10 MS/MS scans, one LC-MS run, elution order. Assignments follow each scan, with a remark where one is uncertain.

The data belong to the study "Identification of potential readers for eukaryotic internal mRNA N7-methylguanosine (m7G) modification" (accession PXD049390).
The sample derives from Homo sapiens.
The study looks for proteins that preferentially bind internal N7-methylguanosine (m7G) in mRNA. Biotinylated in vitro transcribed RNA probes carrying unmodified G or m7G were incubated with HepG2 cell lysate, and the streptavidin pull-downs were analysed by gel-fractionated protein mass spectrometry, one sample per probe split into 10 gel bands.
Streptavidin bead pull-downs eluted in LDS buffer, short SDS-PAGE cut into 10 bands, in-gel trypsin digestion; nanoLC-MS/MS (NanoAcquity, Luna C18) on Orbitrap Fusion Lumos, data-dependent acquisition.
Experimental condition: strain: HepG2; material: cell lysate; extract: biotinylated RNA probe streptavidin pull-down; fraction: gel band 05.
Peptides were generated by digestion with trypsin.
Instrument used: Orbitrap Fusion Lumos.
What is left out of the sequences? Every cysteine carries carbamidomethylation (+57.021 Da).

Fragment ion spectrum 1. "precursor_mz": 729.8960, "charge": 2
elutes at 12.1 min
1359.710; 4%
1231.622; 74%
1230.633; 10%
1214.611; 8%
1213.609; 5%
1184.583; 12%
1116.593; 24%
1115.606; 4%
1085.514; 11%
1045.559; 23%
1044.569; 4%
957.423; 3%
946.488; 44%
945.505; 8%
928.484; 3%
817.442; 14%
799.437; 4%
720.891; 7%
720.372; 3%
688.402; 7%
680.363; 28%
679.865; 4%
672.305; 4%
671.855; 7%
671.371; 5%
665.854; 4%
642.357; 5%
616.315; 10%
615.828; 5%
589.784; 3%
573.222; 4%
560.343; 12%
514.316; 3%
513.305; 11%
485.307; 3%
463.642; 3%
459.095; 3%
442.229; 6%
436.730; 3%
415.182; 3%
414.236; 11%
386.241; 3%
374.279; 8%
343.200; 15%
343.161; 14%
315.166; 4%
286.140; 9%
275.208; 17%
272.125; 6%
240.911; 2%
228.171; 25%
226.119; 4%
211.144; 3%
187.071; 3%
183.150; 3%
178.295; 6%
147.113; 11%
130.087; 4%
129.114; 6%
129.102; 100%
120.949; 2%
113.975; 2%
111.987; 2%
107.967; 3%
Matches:
1. VKDAVEQ[Deamidated]QGEVKK | firm
Modified residues: deamidation on Q7
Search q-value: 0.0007
Species: Homo sapiens
Fragment annotation: 129.102 y1-H2O | 130.087 y1-NH3 | 147.113 y1 | 187.071 internal-DA | 211.144 b2-NH3 | 228.171 b2 | 275.208 y2 | 286.140 internal-DAV | 315.166 internal-KDA | 343.200 b3 | 374.279 y3 | 386.241 a4 | 414.236 b4 | 415.182 internal-DAVE | 485.307 y4-H2O | 513.305 b5 | 560.343 y5 | 616.315 y11++ | 671.371 y6-NH3 | 671.855 y12-NH3++ | 680.363 y12++ | 688.402 y6 | 720.891 p-H2O++ | 799.437 y7-H2O | 817.442 y7 | 928.484 y8-H2O | 946.488 y8 | 1045.559 y9 | 1085.514 b10 | 1116.593 y10 | 1184.583 b11 | 1213.609 y11-H2O | 1231.622 y11 | 1359.710 y12

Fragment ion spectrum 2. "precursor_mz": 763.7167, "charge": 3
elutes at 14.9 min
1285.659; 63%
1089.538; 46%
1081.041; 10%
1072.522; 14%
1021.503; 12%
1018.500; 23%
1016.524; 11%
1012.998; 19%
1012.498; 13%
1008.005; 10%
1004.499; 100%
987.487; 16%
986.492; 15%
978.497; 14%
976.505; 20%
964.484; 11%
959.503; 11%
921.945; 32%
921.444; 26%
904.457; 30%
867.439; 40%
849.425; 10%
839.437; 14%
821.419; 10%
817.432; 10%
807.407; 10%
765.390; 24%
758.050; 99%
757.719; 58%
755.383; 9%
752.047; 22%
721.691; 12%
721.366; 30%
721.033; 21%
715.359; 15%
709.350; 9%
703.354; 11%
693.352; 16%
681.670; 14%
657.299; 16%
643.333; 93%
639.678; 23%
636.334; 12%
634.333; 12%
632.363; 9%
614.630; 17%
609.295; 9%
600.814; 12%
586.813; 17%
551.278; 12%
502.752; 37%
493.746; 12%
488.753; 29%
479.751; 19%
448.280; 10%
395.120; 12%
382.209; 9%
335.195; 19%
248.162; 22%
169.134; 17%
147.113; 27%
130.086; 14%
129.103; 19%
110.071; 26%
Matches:
1. EQDQRPLHPVANPHAEISTK plus a sodium ion in place of a proton (+21.982 Da), site not determined | good
Species: Homo sapiens
Fragment annotation: 110.071 imm H | 129.103 y1-H2O | 130.086 y1-NH3 | 147.113 y1 | 248.162 y2 | 335.195 y3 | 382.209 internal-PVAN | 448.280 y4 | 493.746 b8-H2O++ | 502.752 b8++ | 551.278 b9++ | 600.814 b10++ | 634.333 y12-H2O++ | 636.334 b11++ | 639.678 y17+++ | 643.333 y12++ | 657.299 b5 | 693.352 b12++ | 703.354 y13-NH3++ | 757.719 p-H2O+++ | 758.050 p-NH3+++ | 807.407 y7 | 849.425 b7-H2O | 867.439 b7 | 904.457 y8 | 921.444 b16++ | 921.945 b16++ iso1 | 976.505 a8 | 986.492 b8-H2O | 987.487 b8-H2O iso1 | 1004.499 b8 | 1012.498 b18-H2O++ | 1012.998 b18-H2O++ iso1 | 1016.524 y18++ | 1018.500 y9 | 1021.503 b18++ | 1089.538 y10 | 1285.659 y12

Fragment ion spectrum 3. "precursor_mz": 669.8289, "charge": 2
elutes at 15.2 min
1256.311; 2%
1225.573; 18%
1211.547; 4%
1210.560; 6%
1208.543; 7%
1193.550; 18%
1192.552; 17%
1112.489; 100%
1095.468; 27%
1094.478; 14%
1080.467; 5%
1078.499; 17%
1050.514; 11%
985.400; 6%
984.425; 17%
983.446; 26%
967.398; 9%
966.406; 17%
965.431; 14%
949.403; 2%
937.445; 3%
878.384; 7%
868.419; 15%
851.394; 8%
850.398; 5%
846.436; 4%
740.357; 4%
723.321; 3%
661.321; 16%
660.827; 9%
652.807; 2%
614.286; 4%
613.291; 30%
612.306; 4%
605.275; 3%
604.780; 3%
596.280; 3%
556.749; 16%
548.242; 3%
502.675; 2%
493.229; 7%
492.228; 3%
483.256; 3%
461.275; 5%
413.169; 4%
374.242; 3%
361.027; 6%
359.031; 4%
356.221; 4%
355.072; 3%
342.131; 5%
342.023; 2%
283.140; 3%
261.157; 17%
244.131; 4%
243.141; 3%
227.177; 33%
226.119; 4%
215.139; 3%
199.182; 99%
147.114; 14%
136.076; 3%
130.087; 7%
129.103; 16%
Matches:
1. IIEDQQESLNK, carrying a sodium ion in place of a proton (+21.982 Da) at an undetermined site | good
Species: Homo sapiens
Fragment annotation: 129.103 y1-H2O | 130.087 y1-NH3 | 147.114 y1 | 199.182 a2 | 227.177 b2 | 244.131 y2-NH3 | 261.157 y2 | 356.221 b3 | 374.242 y3 | 461.275 y4 | 492.228 y8++ | 556.749 y9++ | 604.780 y10-NH3++ | 612.306 y5 | 613.291 y10++ | 660.827 p-H2O++ | 661.321 p-NH3++ | 740.357 y6 | 850.398 a7 | 851.394 y7-NH3 | 868.419 y7 | 878.384 b7 | 965.431 b8 | 983.446 y8 | 1094.478 y9-H2O | 1095.468 y9-NH3 | 1112.489 y9 | 1192.552 b10 | 1193.550 b10 iso1 | 1208.543 y10-NH3 | 1225.573 y10

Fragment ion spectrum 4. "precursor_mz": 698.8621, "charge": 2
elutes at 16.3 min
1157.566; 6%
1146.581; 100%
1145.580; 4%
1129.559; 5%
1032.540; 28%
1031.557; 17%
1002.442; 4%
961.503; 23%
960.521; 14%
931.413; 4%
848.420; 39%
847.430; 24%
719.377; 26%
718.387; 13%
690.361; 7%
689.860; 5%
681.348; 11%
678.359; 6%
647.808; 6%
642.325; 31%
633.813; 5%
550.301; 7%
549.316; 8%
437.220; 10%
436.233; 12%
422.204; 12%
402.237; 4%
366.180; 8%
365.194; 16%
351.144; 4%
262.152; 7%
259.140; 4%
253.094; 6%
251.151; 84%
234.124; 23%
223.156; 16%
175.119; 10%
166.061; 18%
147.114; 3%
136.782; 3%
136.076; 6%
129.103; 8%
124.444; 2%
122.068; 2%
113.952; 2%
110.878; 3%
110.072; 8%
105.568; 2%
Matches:
1. LHNAIEGGTQ[Deamidated]LSR | good
Modified residues: deamidation on Q10
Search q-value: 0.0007
Species: Homo sapiens
Fragment annotation: 110.072 imm H | 175.119 y1 | 223.156 a2 | 251.151 b2 | 262.152 y2 | 365.194 b3 | 436.233 b4 | 549.316 b5 | 633.813 y12-NH3++ | 642.325 y12++ | 678.359 b6 | 689.860 p-H2O++ | 690.361 p-NH3++ | 719.377 y7 | 848.420 y8 | 961.503 y9 | 1032.540 y10 | 1129.559 y11-NH3 | 1146.581 y11

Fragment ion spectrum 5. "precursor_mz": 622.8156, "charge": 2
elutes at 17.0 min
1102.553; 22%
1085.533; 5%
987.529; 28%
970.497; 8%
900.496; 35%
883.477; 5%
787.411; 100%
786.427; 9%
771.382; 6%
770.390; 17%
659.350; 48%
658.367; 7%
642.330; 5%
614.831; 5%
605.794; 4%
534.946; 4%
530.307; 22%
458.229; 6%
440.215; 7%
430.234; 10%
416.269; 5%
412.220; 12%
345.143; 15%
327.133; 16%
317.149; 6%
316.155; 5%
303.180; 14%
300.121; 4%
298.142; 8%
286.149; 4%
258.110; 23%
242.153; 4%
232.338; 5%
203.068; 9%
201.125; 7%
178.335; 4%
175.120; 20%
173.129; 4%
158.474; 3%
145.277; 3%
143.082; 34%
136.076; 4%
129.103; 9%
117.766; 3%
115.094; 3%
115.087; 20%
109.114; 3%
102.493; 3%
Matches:
1. AADSLQQ[Deamidated]NLQR | good
Modified residues: deamidation on Q7
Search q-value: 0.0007
Species: Homo sapiens
Fragment annotation: 115.087 a2 | 143.082 b2 | 173.129 internal-SL-CO | 175.120 y1 | 201.125 internal-SL | 203.068 internal-DS | 242.153 internal-LQ | 258.110 b3 | 286.149 y2-NH3 | 298.142 internal-DSL-H2O | 303.180 y2 | 316.155 internal-DSL | 317.149 a4 | 327.133 b4-H2O | 345.143 b4 | 416.269 y3 | 430.234 a5 | 440.215 b5-H2O | 458.229 b5 | 530.307 y4 | 642.330 y5-NH3 | 659.350 y5 | 770.390 y6-NH3 | 787.411 y6 | 883.477 y7-NH3 | 900.496 y7 | 970.497 y8-NH3 | 987.529 y8 | 1085.533 y9-NH3 | 1102.553 y9

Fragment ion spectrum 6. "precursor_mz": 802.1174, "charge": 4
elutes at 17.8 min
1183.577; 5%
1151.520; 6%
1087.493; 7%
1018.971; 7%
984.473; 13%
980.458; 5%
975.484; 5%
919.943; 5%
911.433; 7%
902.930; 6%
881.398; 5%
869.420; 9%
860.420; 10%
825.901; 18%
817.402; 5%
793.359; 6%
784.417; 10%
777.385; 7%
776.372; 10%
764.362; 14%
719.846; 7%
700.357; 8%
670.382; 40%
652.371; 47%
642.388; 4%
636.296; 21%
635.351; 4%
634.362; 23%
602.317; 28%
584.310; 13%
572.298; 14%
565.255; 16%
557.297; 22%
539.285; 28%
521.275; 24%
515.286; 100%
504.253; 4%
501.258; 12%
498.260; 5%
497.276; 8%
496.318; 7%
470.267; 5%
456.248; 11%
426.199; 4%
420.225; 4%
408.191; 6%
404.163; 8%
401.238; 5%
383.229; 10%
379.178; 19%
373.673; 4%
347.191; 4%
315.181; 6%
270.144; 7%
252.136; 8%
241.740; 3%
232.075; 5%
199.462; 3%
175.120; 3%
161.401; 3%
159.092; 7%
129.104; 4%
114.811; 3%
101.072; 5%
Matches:
1. ACATKPEELSVHNNVSTQSN[Deamidated]GSQQAWGM[Oxidation]R isolated at M+1 | fair
2. ACATKPEELSVHNNVSTQ[Deamidated]SNGSQQAWGM[Oxidation]R isolated at M+1 | speculative
Species: Homo sapiens
Fragment annotation, taking the likeliest candidate: 101.072 imm Q | 159.092 imm W | 175.120 y1 | 232.075 b2 | 315.181 y3-CH4SO | 379.178 y3 | 404.163 b4 | 456.248 internal-TKPE | 501.258 y4-CH4SO | 565.255 y4 | 572.298 y5-CH4SO | 636.296 y5 | 700.357 y6-CH4SO | 764.362 y6 | 776.372 b14++ | 825.901 b15++ | 860.420 b16-H2O++ | 869.420 b16++ | 911.433 b17-NH3++ | 919.943 b17++ | 1018.971 b19-NH3++ | 1087.493 y10-CH4SO

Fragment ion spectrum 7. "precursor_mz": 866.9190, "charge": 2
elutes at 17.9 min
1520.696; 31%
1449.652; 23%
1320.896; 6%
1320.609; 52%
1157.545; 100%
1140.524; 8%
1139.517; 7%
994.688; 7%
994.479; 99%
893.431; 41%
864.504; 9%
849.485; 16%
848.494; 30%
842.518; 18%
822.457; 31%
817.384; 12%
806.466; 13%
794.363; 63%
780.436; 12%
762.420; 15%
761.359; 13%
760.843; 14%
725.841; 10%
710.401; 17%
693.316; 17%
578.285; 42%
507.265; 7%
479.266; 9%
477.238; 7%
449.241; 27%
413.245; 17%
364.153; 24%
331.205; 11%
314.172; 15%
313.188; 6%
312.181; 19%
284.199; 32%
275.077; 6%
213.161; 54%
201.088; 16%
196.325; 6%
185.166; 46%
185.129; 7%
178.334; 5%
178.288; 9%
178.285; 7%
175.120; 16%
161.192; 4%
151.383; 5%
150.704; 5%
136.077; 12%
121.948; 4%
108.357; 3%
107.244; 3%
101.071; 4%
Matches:
1. VLAQ[Deamidated]YYTVTDEHHR | firm
Modified residues: deamidation on Q4
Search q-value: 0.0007
Species: Homo sapiens
Fragment annotation: 136.077 imm Y | 175.120 y1 | 185.129 internal-LA | 185.166 a2 | 201.088 internal-AQ[Deamidated] | 213.161 b2 | 284.199 b3 | 312.181 y2 | 314.172 internal-LAQ[Deamidated] | 364.153 internal-AQ[Deamidated]Y | 413.245 b4 | 449.241 y3 | 477.238 internal-LAQ[Deamidated]Y | 578.285 y4 | 693.316 y5 | 760.843 y12++ | 794.363 y6 | 817.384 y13++ | 893.431 y7 | 994.479 y8 | 1140.524 y9-NH3 | 1157.545 y9 | 1320.609 y10 | 1449.652 y11 | 1520.696 y12

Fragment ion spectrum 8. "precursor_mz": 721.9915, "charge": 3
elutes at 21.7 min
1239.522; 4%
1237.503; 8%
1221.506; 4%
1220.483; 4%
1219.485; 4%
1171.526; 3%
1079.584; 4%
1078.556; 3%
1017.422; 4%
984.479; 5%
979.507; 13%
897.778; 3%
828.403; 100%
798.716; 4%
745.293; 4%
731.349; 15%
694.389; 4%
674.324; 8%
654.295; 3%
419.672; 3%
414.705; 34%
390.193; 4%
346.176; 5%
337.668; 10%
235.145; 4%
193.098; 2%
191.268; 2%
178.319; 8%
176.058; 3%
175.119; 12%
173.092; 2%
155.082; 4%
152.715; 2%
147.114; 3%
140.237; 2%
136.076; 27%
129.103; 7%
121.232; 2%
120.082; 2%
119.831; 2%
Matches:
1. AENN[Deamidated]SEVGASGYGVPGPTWDR | tentative
2. AEN[Deamidated]NSEVGASGYGVPGPTWDR | tentative
Species: Homo sapiens
Fragment annotation, taking the likeliest candidate: 136.076 imm Y | 155.082 internal-PG | 173.092 a2 | 175.119 y1 | 337.668 y5++ | 414.705 y7++ | 674.324 y5 | 731.349 y6 | 745.293 b7 | 828.403 y7 | 1017.422 b11 | 1219.485 b13-H2O | 1220.483 b13-NH3 | 1237.503 b13

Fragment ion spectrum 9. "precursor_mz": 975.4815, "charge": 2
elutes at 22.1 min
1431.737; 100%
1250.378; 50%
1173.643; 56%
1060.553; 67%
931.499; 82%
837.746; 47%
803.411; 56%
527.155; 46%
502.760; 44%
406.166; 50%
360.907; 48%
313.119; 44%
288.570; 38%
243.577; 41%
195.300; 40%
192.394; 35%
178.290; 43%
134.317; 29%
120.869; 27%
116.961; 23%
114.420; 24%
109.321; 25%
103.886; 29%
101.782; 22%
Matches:
1. SGFNLEELEKNNAQ[Deamidated]SIR | tentative
2. SGFNLEELEKN[Deamidated]NAQSIR | speculative
3. SGFNLEELEKNN[Deamidated]AQSIR | speculative
Species: Homo sapiens
Fragment annotation, taking the likeliest candidate: 406.166 b4 | 803.411 y7 | 931.499 y8 | 1060.553 y9 | 1173.643 y10 | 1431.737 y12

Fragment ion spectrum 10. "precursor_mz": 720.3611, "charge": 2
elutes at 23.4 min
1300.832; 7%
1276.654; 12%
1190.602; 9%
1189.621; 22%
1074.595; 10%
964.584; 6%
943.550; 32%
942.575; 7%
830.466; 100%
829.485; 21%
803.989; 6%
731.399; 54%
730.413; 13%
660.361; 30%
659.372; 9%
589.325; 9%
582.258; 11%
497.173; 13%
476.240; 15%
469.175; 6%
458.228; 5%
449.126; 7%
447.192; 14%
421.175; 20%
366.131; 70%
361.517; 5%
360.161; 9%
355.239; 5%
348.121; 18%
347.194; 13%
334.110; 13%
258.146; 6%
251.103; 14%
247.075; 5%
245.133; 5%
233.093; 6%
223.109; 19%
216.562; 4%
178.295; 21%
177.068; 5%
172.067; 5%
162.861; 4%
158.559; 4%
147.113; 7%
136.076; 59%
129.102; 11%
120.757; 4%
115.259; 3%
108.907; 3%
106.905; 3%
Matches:
1. YSDMIVAAIQ[Deamidated]AEK | firm
Modified residues: deamidation on Q10
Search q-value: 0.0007
Species: Homo sapiens
Fragment annotation: 129.102 y1-H2O | 136.076 imm Y | 147.113 y1 | 223.109 a2 | 233.093 b2-H2O | 245.133 internal-MI | 247.075 internal-DM | 251.103 b2 | 258.146 y2-H2O | 334.110 internal-SDM | 347.194 y3 | 348.121 b3-H2O | 355.239 internal-IVAA | 360.161 internal-DMI | 366.131 b3 | 447.192 internal-SDMI | 458.228 y4-H2O | 469.175 a4 | 476.240 y4 | 497.173 b4 | 589.325 y5 | 660.361 y6 | 731.399 y7 | 830.466 y8 | 943.550 y9 | 1074.595 y10 | 1189.621 y11 | 1276.654 y12